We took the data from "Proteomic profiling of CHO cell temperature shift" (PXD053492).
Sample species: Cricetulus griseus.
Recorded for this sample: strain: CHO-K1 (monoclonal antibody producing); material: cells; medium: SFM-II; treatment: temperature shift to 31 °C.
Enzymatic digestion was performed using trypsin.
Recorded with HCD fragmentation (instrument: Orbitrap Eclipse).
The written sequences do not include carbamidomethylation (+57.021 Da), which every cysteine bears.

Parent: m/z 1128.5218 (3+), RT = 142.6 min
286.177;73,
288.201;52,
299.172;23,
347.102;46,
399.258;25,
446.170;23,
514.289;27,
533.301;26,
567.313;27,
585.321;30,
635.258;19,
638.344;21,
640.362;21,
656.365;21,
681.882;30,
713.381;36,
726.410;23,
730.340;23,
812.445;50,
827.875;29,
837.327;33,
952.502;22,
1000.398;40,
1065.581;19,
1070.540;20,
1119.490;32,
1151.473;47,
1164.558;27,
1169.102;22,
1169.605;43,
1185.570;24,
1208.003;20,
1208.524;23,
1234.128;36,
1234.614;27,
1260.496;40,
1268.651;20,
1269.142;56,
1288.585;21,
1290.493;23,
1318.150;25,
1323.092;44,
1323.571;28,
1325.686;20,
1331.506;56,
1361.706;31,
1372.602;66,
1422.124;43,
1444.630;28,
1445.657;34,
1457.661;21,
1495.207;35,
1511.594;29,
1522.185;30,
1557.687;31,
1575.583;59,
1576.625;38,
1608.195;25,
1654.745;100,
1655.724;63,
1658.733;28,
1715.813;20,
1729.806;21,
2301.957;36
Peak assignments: y2+ (288.201); b3+ (347.102); b4+ (446.170); internal-PEELNF (730.340); y14++ (827.875); y7+ (837.327); y8+ (1000.398); y10+ (1260.496); b11+ (1288.585); y11+ (1331.506); y13+ (1557.687); y14+ (1654.745); b15+ (1729.806)
Candidates:
* ACDVPEELNFLINDVPLLAMEYCCGGDLR, 0.90
Molecular formula: C145H227N37O48S4 | Share of listed intensity explained: 24% | Cleavages seen: 10 of 28 | Neutral mass: 3382.544 Da